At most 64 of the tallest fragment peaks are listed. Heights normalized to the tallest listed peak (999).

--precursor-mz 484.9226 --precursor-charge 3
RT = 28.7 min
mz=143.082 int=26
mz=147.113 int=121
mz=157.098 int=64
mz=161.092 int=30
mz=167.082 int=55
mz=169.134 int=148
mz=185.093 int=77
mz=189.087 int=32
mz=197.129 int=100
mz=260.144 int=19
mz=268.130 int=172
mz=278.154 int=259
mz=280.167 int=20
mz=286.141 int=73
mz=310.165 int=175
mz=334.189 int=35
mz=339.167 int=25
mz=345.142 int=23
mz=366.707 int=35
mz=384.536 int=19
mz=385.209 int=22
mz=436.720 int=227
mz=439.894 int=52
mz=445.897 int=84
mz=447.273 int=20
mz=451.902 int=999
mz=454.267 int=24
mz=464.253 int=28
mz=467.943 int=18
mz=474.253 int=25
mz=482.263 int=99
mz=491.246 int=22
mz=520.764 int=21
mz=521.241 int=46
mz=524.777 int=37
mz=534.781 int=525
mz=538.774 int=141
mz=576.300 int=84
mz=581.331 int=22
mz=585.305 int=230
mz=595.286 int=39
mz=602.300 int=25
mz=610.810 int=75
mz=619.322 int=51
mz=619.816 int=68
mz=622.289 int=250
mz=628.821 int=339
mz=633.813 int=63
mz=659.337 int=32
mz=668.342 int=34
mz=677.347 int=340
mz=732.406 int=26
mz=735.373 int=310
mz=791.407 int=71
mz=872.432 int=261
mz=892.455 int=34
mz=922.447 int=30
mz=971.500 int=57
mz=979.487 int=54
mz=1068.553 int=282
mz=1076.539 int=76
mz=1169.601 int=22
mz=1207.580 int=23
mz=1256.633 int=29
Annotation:
147.113  y1
157.098  int PS-CO
161.092  int ST-CO
167.082  int PS-H2O
169.134  a2
185.093  int PS
189.087  int ST
197.129  b2
260.144  y2-H2O
268.130  int PST-H2O
278.154  y2
286.141  int PST
334.189  int PVH
345.142  int TNE
385.209  b4
436.720  y7 2+
447.273  int PVHL
451.902  y12 3+
454.267  a5
464.253  b5-H2O
482.263  b5
521.241  y4
534.781  y9 2+
576.300  y10-H2O 2+
581.331  b6
585.305  y10 2+
619.322  int PSTPVH
619.816  y11-H2O 2+
622.289  y5
628.821  y11 2+
668.342  y12-H2O 2+
677.347  y12 2+
735.373  y6
872.432  y7
971.500  y8
1068.553  y9
1169.601  y10
1256.633  y11
Putative IDs:
  VPSTPVHLTNEMK [confident, 99%]
Modified residues: none
Precursor error: +1.2 ppm
Share of listed intensity explained: 82%
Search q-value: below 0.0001
Residues whose order the peaks leave open: N10-E11

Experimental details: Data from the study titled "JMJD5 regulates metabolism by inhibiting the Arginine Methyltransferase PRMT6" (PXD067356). Organisms in this study: Homo sapiens and Mus musculus. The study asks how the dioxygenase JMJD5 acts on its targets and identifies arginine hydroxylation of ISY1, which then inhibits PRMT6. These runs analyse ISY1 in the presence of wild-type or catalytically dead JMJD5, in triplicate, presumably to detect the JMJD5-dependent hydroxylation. The sample: genotype: JMJD5 catalytically dead mutant. For digestion, trypsin was used. Which instrument and fragmentation? Orbitrap Fusion Lumos and HCD.